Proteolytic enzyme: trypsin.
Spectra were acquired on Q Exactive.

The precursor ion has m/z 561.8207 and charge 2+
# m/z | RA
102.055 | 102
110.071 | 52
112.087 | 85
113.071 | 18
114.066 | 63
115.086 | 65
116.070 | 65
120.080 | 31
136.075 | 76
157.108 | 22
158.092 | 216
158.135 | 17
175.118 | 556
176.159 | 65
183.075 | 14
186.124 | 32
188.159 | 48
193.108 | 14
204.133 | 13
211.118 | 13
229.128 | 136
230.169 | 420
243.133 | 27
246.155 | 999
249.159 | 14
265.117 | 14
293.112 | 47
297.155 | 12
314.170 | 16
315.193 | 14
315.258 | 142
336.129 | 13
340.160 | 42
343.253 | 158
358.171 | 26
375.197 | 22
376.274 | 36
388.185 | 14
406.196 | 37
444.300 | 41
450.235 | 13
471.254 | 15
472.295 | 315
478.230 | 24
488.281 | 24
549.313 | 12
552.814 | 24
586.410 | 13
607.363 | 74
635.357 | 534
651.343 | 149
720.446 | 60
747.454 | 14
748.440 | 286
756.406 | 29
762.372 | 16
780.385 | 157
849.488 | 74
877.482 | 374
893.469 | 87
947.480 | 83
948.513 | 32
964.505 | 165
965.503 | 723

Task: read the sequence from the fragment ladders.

Converting the precursor at m/z 561.8207 (2+) to neutral mass gives 1121.627 Da.

y fragments, read from the C-terminus, starting with one water and one proton (19.018):
y1 175.118: +156.100 = R
y2 246.155: +71.037 = A
y3 375.197: +129.042 = E
y4 488.281: +113.084 = L/I
y5 651.343: +163.062 = Y
y6 780.385: +129.042 = E
End of the y ladder to MH+: 342.25 = L/I with the terminal +229.16

From the N-terminus, the b series, with one proton (1.007) as its origin:
b1 343.253: +342.246 = L/I with the terminal +229.16
b2 472.295: +129.042 = E
b3 635.357: +163.062 = Y
b4 748.440: +113.083 = L/I
b5 877.482: +129.042 = E
b6 948.513: +71.031 = A
Going from the last b ion to the whole peptide (MH+ minus water): 156.11 = R

The matched peptide reads [TMT6plex]-IEYIEAR and has a calculated mass of 1121.628 Da. Note that the steps do not separate L from I.

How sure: very high
Labelled peaks: {"246.155": "y2", "175.118": "y1", "635.357": "b3", "230.169": "whole tag", "877.482": "b5", "472.295": "b2", "748.440": "b4", "158.092": "y1-NH3", "343.253": "b1", "780.385": "y6", "651.343": "y5", "315.258": "a1", "229.128": "y2-NH3", "102.055": "imm E", "112.087": "imm R-NH3", "136.075": "imm Y", "849.488": "a5", "607.363": "a3", "720.446": "a4", "293.112": "EY internal", "444.300": "a2", "406.196": "EYI internal", "948.513": "b6", "243.133": "IE internal", "358.171": "y3-NH3", "552.814": "p-H2O(2+)", "488.281": "y4", "157.108": "y1-H2O", "375.197": "y3", "762.372": "y6-H2O", "314.170": "IEA internal", "471.254": "y4-NH3", "265.117": "EY-CO internal", "388.185": "EYI-H2O internal"}